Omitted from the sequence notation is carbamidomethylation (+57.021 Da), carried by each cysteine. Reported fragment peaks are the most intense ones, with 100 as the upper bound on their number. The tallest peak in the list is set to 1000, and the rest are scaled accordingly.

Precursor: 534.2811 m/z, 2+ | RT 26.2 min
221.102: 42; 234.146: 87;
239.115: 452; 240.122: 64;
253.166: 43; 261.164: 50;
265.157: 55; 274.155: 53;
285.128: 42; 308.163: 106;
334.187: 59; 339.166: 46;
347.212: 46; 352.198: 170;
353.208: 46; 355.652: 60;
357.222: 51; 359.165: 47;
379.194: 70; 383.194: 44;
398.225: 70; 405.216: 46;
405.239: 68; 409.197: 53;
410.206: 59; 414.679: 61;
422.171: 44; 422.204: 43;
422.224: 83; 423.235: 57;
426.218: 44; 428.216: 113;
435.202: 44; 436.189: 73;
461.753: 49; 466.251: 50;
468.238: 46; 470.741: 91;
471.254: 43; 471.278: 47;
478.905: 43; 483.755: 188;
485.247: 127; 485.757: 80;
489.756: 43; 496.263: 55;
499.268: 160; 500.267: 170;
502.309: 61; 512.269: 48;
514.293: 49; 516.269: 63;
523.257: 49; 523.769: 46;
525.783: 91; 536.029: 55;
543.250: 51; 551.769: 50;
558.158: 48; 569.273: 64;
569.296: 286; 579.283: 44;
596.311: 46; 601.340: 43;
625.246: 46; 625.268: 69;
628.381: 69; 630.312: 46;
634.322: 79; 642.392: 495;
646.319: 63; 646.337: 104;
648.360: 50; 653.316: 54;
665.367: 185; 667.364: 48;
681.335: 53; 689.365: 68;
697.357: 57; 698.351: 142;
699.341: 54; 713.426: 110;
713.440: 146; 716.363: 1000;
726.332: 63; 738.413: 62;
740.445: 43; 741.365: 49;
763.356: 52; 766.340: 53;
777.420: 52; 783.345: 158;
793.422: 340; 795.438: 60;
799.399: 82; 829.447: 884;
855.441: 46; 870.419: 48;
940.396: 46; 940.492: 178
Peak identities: y2 = 234.146, y4 = 422.224, y5 = 569.296, y6 = 716.363, y7 = 829.447, y8^2 = 483.755, b2 = 239.115, b3 = 352.198, b4 = 499.268, b5 = 646.337, y6-H2O = 698.351, y6-NH3 = 699.341, b2-H2O = 221.102, b3-H2O = 334.187
Peptide candidates:
1) THLFFSTSK: 0.99
Mods: none | Monoisotopic mass: 1066.5447 Da | Error: +2.7 ppm | Share of listed intensity explained: 37% | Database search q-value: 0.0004 | Precursor neutral mass: 1066.548 Da | Order taken from the database: S6-T7, S8-K9

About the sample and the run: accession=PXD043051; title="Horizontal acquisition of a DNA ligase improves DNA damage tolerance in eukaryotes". Organism of origin: Adineta vaga. Conditions of this sample: material: whole animal soluble protein extract. Digest: trypsin. Data acquired on timsTOF Pro.